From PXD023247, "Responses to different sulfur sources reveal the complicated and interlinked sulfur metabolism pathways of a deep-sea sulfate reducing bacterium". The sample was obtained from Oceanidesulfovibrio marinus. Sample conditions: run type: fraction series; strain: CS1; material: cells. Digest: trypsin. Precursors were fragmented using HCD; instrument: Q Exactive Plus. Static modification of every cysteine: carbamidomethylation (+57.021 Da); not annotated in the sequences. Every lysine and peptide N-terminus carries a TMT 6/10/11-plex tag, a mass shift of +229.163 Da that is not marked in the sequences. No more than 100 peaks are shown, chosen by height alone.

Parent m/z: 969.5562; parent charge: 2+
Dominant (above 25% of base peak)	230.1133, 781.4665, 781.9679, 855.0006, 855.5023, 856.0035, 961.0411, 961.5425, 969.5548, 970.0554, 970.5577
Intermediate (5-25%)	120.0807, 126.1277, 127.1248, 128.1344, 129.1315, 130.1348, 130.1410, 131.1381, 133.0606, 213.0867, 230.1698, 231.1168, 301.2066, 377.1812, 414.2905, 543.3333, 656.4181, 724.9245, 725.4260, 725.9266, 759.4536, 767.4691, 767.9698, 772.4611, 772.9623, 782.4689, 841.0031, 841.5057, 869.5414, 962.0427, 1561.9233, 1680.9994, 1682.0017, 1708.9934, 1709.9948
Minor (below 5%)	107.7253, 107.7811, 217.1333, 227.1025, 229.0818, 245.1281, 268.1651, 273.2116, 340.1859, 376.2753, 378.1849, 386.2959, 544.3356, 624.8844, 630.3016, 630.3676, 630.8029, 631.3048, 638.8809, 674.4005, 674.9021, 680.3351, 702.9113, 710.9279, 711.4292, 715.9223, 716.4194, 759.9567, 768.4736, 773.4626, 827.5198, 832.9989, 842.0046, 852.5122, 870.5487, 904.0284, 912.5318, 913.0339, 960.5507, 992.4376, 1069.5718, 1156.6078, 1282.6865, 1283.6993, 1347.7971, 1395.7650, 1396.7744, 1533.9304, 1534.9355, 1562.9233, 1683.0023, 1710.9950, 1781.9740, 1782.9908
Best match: ALEIGRPPNVATLFPN (prob. 99%)
PTMs: only the fixed ones; Chemical formula: C86[13C]4H145N22[15N]O24; Matched intensity: 90%; Bond coverage: 11 of 15; Observed mass: 1937.098 Da; Order taken from the database: G5-R6, P7-V10
Peak annotations: y1 (133.0606) | y2 (230.1133) | y3 (377.1812) | y10 (1069.5718) | y12 (1282.6865) | y13 (1395.7650) | b1 (301.2066) | b2 (414.2905) | b3 (543.3333) | b4 (656.4181) | b6 (869.5414) | b10^2 (638.8809) | b11 (1347.7971) | b11^2 (674.4005) | b12^2 (724.9245) | b13 (1561.9233) | b13^2 (781.4665) | b14 (1708.9934) | b14^2 (855.0006) | y2-NH3 (213.0867) | b6-NH3 (852.5122) | b10-NH3^2 (630.3676) | b12-H2O^2 (715.9223) | b13-H2O^2 (772.4611) | a1 (273.2116) | a2 (386.2959) | a13 (1533.9304) | a14 (1680.9994) | precursor-H2O^2 (960.5507) | precursor-NH3^2 (961.0411) | precursor^2 (969.5548) | int(FP-CO) (217.1333) | int(FP) (245.1281) | imm(F) (120.0807) | tag ion (230.1698) | reporter ion (126.1277) | reporter ion (127.1248) | reporter ion (128.1344) | reporter ion (129.1315) | reporter ion (130.1348) | reporter ion (130.1410) | reporter ion (131.1381) | y2 13C (231.1168) | y3 13C (378.1849) | b3 13C (544.3356) | b11^2 13C (674.9021) | b12-H2O^2 13C (716.4194) | b12^2 13C (725.4260) | b12^2 13C2 (725.9266) | b13-H2O^2 13C (772.9623) | b13-H2O^2 13C2 (773.4626) | b13^2 13C (781.9679) | b13^2 13C2 (782.4689) | b14^2 13C (855.5023) | b14^2 13C2 (856.0035) | b6 13C (870.5487) | precursor-NH3^2 13C (961.5425) | precursor-NH3^2 13C2 (962.0427) | precursor^2 13C (970.0554) | precursor^2 13C2 (970.5577) | y12 13C (1283.6993) | y13 13C (1396.7744) | a13 13C (1534.9355) | b13 13C (1562.9233) | a14 13C (1682.0017) | a14 13C2 (1683.0023) | b14 13C (1709.9948) | b14 13C2 (1710.9950)